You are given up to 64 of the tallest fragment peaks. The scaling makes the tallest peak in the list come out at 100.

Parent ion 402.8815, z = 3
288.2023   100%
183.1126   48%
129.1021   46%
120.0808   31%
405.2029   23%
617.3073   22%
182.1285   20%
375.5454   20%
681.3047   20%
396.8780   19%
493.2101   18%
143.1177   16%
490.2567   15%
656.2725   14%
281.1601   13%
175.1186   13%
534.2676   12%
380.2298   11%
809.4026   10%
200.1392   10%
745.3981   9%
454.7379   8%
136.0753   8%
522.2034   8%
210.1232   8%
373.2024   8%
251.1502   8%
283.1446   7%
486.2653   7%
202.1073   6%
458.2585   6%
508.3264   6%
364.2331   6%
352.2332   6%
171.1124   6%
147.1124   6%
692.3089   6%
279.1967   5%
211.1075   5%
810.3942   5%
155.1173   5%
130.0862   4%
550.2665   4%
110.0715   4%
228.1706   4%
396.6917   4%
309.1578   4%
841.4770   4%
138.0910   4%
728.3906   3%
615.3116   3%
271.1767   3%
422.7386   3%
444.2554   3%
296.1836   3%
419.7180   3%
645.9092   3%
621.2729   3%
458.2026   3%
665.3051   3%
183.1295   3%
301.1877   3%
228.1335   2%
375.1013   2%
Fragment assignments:
143.1177: internal-VA-CO
171.1124: internal-VA
175.1186: y1
200.1392: a2
210.1232: b2-H2O
211.1075: b2-NH3
228.1335: b2
228.1706: internal-VK
271.1767: a3
281.1601: b3-H2O
288.2023: y2
373.2024: y6-CH4SO++
380.2298: b4-H2O
396.6917: y6-NH3++
396.8780: precursor-H2O+++
405.2029: y6++
422.7386: y7-CH4SO++
454.7379: y7++
458.2585: y8-CH4SO++
490.2567: y8++
508.3264: b5-H2O
522.2034: internal-KM(ox)MD
534.2676: y4
617.3073: y5-CH4SO
681.3047: y5
745.3981: y6-CH4SO
809.4026: y6
Proposed peptides:
- QVAVKM(ox)MDLR (confidence 0.50)
- QVAVKMM(ox)DLR (confidence 0.45)
The doubt is over which residue is modified.
Taxon: Homo sapiens

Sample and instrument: The sample derives from Homo sapiens. Cleavage enzyme: trypsin. How were the ions fragmented? By HCD.